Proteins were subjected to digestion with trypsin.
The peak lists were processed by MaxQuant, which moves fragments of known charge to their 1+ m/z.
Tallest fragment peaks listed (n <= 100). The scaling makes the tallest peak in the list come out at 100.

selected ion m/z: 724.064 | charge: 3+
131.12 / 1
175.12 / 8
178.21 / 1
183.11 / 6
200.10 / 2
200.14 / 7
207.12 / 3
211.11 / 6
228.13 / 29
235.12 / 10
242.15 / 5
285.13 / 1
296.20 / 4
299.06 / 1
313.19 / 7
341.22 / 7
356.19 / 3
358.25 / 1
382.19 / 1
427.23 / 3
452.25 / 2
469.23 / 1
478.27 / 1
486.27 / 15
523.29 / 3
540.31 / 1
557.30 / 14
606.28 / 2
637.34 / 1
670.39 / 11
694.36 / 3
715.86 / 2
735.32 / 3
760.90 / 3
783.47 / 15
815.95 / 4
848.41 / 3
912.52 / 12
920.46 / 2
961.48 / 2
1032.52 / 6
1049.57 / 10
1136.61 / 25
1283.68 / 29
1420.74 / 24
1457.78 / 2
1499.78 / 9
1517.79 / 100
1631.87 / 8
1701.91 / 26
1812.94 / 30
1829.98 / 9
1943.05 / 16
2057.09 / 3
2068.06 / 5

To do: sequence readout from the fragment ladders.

Given a precursor m/z of 724.064 and a charge of 3+, the neutral mass equals 2169.170 Da.

y series (read from the C-terminus; start 19.018, water plus a proton):
y1 175.12: +156.10 = R
y(n) 486.27: +311.15 = a stretch of undetermined residues
y(n) 557.30: +71.03 = A
y(n) 670.39: +113.09 = L/I
y(n) 783.47: +113.08 = L/I
y(n) 912.52: +129.05 = E
y(n) 1049.57: +137.05 = H
y(n) 1136.61: +87.04 = S
y(n) 1283.68: +147.07 = F
y(n) 1420.74: +137.06 = H
y(n) 1517.79: +97.05 = P
y(n) 1701.91: +184.12 = tentatively A + L/I, order unknown
y(n) 1829.98: +128.07 = Q
y(n) 1943.05: +113.07 = L/I
y(n) 2057.09: +114.04 = N
Last y ion to whole peptide (MH+): 113.09 = L/I

b ladder from the N-terminus, baseline proton = 1.007:
b2 228.13: +227.12 = tentatively A + R, or L/I + N, or Q + V, order unknown
b3 341.22: +113.09 = L/I
b5 540.31: +199.09 = tentatively A + Q, order unknown

The complement of y 1701.91 lies 71.04 from b 540.31: A
The complement of y 1517.79 lies 113.08 from b 540.31: L/I

These steps get as far as LNLQALPHFSHELLA<311.15>R, leaving the gaps open. Leu and Ile weigh the same, so both are written L.

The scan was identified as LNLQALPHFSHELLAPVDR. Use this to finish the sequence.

311.15 = PVD (calculated 311.148)
Its calculated mass is 2169.169 Da, and the precursor gives 2169.170.

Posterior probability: 99%
Ion assignments:
175.12: y1
200.10: internal QA
200.14: a2
207.12: internal PH-28
211.11: b2-17
228.13: b2
235.12: internal PH
242.15: internal LQ
285.13: internal HF
313.19: internal LQA
341.22: b3
356.19: internal NLQ
382.19: internal PHF
427.23: internal NLQA
452.25: b4-17
486.27: y4
523.29: b5-17
540.31: b5
557.30: y5
606.28: internal PHFSH
670.39: y6
694.36: b12^2
735.32: internal PHFSHE
783.47: y7
815.95: y14^2
912.52: y8
1049.57: y9
1136.61: y10
1283.68: y11
1420.74: y12
1499.78: y13-18
1517.79: y13
1701.91: y15
1812.94: y16-17
1829.98: y16
1943.05: y17
2057.09: y18